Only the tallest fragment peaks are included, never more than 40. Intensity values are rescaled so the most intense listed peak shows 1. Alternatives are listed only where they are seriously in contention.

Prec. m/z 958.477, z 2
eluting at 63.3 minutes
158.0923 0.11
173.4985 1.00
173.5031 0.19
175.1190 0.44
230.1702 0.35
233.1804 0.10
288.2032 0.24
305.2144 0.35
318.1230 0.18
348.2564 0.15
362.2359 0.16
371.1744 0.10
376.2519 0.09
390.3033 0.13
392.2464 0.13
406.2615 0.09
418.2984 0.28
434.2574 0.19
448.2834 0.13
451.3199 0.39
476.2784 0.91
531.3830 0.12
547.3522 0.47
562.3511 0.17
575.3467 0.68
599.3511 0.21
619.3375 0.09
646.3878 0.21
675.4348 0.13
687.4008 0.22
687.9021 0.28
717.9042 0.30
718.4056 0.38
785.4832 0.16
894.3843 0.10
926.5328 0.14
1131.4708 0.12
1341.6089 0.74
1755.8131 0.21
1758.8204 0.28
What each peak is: 158.0923 is y1-NH3+ | 175.1190 is y1+ | 305.2144 is cleaved tag | 318.1230 is y2-NH3+ | 362.2359 is b1+ | 371.1744 is PLC[Carbamidomethyl] internal | 448.2834 is a2+ | 476.2784 is b2+ | 547.3522 is a3+ | 575.3467 is b3+ | 785.4832 is b5+ | 1131.4708 is y8+ | 1341.6089 is y10+
Plausible peptides:
#1 [TMTpro]-GNVPLC[Carbamidomethyl]TYC[Carbamidomethyl]VIC[Carbamidomethyl]R, 0.90
Mods: a TMTpro tag on the N-terminus, carbamidomethylation on C6, carbamidomethylation on C9 and carbamidomethylation on C12
Theoretical neutral mass: 1914.9439 Da
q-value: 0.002
Measured neutral mass: 1914.939 Da
Stretches of unproven order: P4-L5, C6-C12

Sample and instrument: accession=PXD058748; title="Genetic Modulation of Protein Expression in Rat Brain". Sample: Rattus norvegicus. The sample: material: whole brain. The protease used was trypsin. MS/MS on Orbitrap Fusion, fragmentation by HCD.